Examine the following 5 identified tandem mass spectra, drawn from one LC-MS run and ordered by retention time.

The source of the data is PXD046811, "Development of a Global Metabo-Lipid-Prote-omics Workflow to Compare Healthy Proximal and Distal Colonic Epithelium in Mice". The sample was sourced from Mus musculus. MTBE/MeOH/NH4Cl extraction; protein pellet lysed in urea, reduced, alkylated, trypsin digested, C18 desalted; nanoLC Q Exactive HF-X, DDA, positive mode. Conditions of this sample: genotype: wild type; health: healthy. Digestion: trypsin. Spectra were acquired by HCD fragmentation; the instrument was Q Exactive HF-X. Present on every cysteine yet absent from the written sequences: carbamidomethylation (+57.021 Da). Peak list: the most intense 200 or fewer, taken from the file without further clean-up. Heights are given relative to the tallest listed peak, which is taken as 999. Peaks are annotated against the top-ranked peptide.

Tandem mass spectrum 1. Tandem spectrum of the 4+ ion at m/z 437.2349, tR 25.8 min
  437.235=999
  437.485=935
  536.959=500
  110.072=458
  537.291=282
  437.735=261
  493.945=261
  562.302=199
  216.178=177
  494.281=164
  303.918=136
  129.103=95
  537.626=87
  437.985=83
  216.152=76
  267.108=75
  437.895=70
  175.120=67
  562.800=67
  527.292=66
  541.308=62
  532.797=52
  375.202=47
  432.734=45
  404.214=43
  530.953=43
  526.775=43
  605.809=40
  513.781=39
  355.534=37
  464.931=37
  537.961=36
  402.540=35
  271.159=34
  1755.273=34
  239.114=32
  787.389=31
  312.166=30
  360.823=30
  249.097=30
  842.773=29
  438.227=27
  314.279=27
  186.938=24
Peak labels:
mz,ion
437.235,p++++
437.485,p++++ M+1
536.959,y15+++
110.072,immonium H
537.291,y15+++ M+1
437.735,p++++ M+2
493.945,y14+++
562.302,y11++
494.281,y14+++ M+1
537.626,y15+++ M+2
437.985,p++++ M+3
267.108,b2
175.120,y1
562.800,y11++ M+1
541.308,y5
375.202,y11+++
432.734,p-H2O++++
513.781,y10++
464.931,y13+++
537.961,y15+++ M+3
402.540,b11+++
271.159,y5++
239.114,a2
312.166,b5++
249.097,b2-H2O
What it could be:
  HESLRPGGQSRPPTAR: fairly confident, 90%
Theoretical neutral mass: 1744.9081 Da
Bonds covered: 7 of 15
Source protein: DCC-interacting protein 13-alpha (Appl1, Q8K3H0)

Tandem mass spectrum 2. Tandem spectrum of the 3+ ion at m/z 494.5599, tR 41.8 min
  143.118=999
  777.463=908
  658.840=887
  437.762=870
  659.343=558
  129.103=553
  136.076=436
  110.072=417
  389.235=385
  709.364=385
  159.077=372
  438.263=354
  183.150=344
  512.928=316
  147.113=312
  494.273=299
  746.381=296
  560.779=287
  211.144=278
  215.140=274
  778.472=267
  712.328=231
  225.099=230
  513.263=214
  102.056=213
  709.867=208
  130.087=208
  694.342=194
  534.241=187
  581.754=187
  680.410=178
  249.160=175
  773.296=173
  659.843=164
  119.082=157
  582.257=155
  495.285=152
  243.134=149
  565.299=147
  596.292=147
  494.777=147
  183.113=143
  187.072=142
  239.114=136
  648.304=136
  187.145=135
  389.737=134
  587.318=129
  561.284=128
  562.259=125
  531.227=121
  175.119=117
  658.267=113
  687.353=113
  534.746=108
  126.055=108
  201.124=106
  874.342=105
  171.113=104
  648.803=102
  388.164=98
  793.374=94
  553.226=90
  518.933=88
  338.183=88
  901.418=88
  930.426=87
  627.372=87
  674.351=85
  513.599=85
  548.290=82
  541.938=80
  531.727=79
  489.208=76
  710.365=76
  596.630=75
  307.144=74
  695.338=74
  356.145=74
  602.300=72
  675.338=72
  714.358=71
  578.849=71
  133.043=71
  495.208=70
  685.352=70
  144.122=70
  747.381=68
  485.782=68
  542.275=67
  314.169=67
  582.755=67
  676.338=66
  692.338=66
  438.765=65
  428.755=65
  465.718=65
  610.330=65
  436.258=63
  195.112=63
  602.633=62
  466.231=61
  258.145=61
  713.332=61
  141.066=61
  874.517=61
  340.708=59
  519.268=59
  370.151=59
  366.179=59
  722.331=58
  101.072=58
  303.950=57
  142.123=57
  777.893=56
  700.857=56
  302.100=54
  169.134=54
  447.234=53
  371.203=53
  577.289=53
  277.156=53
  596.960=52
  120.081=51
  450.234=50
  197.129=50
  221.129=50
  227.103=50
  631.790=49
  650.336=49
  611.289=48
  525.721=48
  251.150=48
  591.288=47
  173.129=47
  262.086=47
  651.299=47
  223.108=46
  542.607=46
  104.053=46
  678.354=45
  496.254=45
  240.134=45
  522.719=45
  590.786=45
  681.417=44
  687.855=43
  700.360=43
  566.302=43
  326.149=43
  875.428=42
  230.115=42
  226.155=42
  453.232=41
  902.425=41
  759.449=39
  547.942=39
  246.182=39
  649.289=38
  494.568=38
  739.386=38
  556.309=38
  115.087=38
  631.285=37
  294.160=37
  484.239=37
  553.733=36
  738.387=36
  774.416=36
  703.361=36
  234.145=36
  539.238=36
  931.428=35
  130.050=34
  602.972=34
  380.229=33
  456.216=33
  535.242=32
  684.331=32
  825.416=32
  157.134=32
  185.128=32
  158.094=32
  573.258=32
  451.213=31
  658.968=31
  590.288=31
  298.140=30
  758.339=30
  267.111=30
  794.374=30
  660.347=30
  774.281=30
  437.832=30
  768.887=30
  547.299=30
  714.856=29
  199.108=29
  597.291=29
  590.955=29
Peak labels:
mz,ion
129.103,y1-H2O
110.072,immonium H
159.077,a2
147.113,y1
130.087,y1-NH3
534.241,y9++
187.072,b2
648.304,y11++
534.746,y9++ M+1
648.803,y11++ M+1
793.374,y7
553.226,b10++
930.426,y8
133.043,immonium C(cam)
465.718,y8++
722.331,y6
302.100,b3
591.288,y10++ M+1
651.299,y5
104.053,immonium M
590.786,y10++
326.149,y5++
246.182,y2
553.733,b10++ M+1
931.428,y8 M+1
456.216,y12+++
794.374,y7 M+1
What it could be:
  DADLHHAACNMVK: fairly confident, 90%
Theoretical neutral mass: 1480.6551 Da
Bonds covered: 11 of 12
Source protein: Uncharacterized protein C1orf50 homolog (Q5EBG8)
Another precursor seems to contribute: IPPPLVHSK/2 at m/z 494.30, with b2 211.144, y2 234.145, y3 371.203, y6 680.410, y7 777.463, y8 874.517

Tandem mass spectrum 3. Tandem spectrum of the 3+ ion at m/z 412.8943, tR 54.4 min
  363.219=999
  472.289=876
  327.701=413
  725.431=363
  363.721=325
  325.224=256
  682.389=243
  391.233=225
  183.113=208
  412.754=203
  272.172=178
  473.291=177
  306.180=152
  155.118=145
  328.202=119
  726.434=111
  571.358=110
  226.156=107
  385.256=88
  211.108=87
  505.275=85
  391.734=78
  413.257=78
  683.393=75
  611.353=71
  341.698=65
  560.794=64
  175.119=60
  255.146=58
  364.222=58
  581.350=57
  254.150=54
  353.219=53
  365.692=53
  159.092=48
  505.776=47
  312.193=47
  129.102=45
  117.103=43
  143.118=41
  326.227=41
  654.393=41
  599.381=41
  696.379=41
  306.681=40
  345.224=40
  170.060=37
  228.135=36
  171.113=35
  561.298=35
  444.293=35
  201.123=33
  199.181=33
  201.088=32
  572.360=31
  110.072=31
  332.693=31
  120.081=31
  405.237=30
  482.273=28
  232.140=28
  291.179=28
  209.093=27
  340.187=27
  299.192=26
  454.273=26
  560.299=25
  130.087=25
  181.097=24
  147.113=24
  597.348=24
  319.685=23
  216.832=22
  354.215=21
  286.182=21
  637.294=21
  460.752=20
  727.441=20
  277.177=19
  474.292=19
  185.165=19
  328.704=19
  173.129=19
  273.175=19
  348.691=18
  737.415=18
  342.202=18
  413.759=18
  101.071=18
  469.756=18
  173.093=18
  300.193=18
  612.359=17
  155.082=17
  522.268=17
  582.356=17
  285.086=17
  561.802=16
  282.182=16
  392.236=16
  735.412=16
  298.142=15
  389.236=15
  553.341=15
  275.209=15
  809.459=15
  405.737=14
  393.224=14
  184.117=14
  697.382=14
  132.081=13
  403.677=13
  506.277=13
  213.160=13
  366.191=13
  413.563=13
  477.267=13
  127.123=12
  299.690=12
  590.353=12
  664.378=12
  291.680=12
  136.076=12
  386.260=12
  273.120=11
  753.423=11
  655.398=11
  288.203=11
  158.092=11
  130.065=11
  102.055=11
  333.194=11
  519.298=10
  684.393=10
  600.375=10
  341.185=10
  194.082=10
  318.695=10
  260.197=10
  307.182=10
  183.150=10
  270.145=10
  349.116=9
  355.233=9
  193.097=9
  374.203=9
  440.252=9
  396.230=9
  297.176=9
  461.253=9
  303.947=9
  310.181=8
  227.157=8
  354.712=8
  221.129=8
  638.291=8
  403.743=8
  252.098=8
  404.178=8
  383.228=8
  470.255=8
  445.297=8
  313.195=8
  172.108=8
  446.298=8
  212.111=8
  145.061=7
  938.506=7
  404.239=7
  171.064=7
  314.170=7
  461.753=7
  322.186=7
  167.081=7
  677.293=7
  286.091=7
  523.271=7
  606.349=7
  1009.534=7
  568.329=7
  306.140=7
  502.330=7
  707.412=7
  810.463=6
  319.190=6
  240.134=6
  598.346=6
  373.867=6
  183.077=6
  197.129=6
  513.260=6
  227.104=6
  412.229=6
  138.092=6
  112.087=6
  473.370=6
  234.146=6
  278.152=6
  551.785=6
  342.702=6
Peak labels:
mz,ion
211.108,b2-NH3
505.275,y9++
560.794,y10-NH3++
175.119,y1
581.350,y5
505.776,y9++ M+1
696.379,y6
345.224,y3
228.135,b2
561.298,y10-NH3++ M+1
444.293,y4
110.072,immonium H
405.237,y7++
232.140,y2
291.179,y5++
560.299,y10-H2O++
460.752,y8-H2O++
348.691,y6++
101.071,immonium Q
469.756,y8++
582.356,y5 M+1
561.802,y10-NH3++ M+2
809.459,y7
405.737,y7++ M+1
697.382,y6 M+1
506.277,y9++ M+2
291.680,y5++ M+1
158.092,y1-NH3
102.055,immonium E
396.230,y7-H2O++
461.253,y8-H2O++ M+1
470.255,y8++ M+1
445.297,y4 M+1
212.111,b2-NH3 M+1
938.506,y8
461.753,y8-H2O++ M+2
1009.534,y9
810.463,y7 M+1
112.087,immonium R-NH3
What it could be:
  VQAEIDHVIGR: fairly confident, 90%
Theoretical neutral mass: 1235.6622 Da
Bonds covered: 9 of 10
Source protein: Cytochrome P450 2C55 (Cyp2c55, Q9D816)

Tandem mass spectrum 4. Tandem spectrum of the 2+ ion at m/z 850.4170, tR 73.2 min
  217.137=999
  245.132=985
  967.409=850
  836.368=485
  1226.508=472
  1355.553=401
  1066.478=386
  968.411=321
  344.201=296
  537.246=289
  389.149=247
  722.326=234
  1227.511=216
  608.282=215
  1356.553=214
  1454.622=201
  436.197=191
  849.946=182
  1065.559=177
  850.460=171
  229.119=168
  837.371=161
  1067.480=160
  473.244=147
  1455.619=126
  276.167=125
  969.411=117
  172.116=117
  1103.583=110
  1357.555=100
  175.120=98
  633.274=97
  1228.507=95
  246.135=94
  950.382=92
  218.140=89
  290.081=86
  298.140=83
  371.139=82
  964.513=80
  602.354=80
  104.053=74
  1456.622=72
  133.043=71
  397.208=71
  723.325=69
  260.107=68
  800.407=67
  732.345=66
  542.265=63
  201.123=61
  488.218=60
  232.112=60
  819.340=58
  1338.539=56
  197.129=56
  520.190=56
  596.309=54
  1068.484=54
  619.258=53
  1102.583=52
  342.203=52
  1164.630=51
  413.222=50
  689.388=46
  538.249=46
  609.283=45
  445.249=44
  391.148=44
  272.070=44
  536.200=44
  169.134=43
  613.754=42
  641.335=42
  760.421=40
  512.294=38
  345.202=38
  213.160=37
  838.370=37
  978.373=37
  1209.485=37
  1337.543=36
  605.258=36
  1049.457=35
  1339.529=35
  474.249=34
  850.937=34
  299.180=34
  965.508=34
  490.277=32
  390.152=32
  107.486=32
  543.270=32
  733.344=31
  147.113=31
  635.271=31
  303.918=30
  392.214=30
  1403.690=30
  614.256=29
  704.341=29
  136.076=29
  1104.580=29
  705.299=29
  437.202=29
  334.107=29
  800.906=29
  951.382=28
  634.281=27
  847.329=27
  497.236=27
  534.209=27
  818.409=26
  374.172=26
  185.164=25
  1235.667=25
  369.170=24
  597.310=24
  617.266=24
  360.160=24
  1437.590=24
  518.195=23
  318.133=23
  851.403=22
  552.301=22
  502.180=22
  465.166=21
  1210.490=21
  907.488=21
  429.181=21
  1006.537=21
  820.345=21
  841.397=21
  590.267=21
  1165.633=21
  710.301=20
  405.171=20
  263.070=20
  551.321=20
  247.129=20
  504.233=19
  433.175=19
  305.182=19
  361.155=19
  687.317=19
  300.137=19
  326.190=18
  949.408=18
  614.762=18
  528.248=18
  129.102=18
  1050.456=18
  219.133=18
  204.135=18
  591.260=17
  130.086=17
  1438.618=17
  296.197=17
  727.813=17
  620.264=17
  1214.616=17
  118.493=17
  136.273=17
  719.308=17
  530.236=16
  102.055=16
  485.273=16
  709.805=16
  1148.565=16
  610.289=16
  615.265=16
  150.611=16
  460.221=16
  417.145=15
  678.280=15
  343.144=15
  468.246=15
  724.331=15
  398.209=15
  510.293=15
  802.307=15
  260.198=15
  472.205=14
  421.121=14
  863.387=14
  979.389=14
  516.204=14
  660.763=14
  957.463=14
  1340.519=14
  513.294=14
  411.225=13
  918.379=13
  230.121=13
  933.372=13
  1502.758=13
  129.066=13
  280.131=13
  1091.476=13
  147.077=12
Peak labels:
mz,ion
1065.559,y11
964.513,y10
602.354,y6
104.053,immonium M
1164.630,y12
689.388,y7
536.200,b5
760.421,y8
965.508,y10 M+1
147.113,y1
635.271,b6
392.214,y4
1235.667,y13
617.266,b6-H2O
518.195,b5-H2O
318.133,b3
465.166,b4
907.488,y9
1165.633,y12 M+1
305.182,y3
129.102,y1-H2O
204.135,y2
130.086,y1-NH3
472.205,b5-CH4SO
What it could be:
  TTDM[Oxidation]AVTGFASPLSTGK: fairly confident, 90%
Theoretical neutral mass: 1698.8135 Da
Bonds covered: 13 of 16
Source protein: Collagen alpha-1(XV) chain (Col15a1, O35206)
Another precursor seems to contribute: MIVECVMNNATCTR/2 at m/z 849.87, with y1 175.120, b2 245.132, y2 276.167, b3 344.201, y3 436.197, b4 473.244, y4 537.246, y5 608.282, b5 633.274, y6 722.326, b6 732.345, y7 836.368, b7 863.387, y8 967.409, y9 1066.478, b9 1091.476, y10 1226.508, y11 1355.553, y12 1454.622

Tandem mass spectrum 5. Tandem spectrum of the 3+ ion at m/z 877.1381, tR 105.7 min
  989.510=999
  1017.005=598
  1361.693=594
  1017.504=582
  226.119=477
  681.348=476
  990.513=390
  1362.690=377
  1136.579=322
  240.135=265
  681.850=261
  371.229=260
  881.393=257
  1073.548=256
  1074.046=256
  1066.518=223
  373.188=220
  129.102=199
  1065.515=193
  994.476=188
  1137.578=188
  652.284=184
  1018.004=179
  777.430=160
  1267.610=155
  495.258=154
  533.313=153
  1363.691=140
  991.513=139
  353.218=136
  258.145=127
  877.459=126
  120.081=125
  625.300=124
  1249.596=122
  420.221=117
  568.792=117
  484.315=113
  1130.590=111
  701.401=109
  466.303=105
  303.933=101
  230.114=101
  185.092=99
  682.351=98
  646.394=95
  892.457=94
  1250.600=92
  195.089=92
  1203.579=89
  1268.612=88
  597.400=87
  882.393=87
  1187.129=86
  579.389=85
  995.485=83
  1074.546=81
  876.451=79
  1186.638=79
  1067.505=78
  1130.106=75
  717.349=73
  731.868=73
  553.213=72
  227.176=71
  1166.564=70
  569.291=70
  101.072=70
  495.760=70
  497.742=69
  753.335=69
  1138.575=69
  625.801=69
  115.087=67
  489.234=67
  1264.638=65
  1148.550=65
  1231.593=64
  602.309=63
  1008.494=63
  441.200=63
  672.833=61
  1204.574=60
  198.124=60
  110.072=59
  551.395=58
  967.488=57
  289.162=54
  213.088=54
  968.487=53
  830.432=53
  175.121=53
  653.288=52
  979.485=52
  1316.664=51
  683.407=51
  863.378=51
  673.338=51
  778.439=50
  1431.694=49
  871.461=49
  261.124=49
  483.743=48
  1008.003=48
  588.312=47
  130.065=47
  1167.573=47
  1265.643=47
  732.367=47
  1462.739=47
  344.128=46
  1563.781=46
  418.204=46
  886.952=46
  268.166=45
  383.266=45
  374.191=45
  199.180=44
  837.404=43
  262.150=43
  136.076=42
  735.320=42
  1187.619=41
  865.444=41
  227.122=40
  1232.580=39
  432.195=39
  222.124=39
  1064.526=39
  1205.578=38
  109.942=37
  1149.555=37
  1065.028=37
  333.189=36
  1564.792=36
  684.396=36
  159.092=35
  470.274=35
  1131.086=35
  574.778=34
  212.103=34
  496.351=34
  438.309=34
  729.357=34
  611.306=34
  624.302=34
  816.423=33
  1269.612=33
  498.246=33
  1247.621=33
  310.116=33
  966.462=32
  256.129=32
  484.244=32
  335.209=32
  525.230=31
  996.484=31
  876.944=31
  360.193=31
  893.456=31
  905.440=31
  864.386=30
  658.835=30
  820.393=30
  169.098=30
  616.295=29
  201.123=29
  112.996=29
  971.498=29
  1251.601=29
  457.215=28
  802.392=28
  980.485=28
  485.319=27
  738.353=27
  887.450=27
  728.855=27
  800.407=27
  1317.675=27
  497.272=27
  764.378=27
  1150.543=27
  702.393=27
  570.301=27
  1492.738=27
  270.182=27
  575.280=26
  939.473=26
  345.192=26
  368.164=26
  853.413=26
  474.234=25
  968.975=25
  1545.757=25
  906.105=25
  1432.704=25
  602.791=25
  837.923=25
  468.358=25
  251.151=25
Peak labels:
mz,ion
1017.005,y17++
1017.504,y17++ M+1
240.135,b2-H2O
371.229,b3
1073.548,y18++
1074.046,y18++ M+1
1066.518,y9
1018.004,y17++ M+2
353.218,b3-H2O
258.145,b2
484.315,b4
701.401,y6
466.303,b4-H2O
1203.579,y10
597.400,b5
579.389,b5-H2O
1074.546,y18++ M+2
1186.638,y20++
1130.106,y19++
717.349,PYVELD internal
489.234,PYVE internal
1204.574,y10 M+1
110.072,immonium H
289.162,y2
175.121,y1
979.485,y8
1316.664,y11
1431.694,y12
871.461,p-NH3+++
1008.003,y17-H2O++
588.312,y5
418.204,y3
886.952,y15++
837.404,y14++
136.076,immonium Y
1205.578,y10 M+2
816.423,y7
360.193,PYV internal
658.835,y11++
980.485,y8 M+1
485.319,b4 M+1
887.450,y15++ M+1
1317.675,y11 M+1
764.378,y13-NH3++
1432.704,y12 M+1
468.358,KLIL internal
What it could be:
  EKLILPYVELDLHSYDLGIENR: confident, 99%
Theoretical neutral mass: 2628.3799 Da
Bonds covered: 17 of 21
Source protein: Isocitrate dehydrogenase [NADP] cytoplasmic (Idh1, O88844)